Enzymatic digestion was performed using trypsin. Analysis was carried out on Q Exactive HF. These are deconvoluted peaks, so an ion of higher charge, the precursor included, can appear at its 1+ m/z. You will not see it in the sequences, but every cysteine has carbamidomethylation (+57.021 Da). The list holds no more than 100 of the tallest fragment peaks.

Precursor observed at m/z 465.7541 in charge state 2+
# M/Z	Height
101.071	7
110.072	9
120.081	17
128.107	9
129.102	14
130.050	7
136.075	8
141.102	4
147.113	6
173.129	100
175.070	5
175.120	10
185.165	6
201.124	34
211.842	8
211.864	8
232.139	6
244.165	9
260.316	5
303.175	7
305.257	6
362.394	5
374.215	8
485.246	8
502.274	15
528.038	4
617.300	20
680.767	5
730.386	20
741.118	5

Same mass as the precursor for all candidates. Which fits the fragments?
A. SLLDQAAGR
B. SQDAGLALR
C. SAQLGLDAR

Choice A (SLLDQAAGR). Tally of matched b and y ions: 8 for A, 1 for B and 1 for C.

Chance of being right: 99%
Annotation:
- y1, 175.120
- y2, 232.139
- y3, 303.175
- y4, 374.215
- y5, 502.274
- y6, 617.300
- y7, 730.386
- b2, 201.124
- y5-NH3, 485.246
- a2, 173.129
- immonium Q, 101.071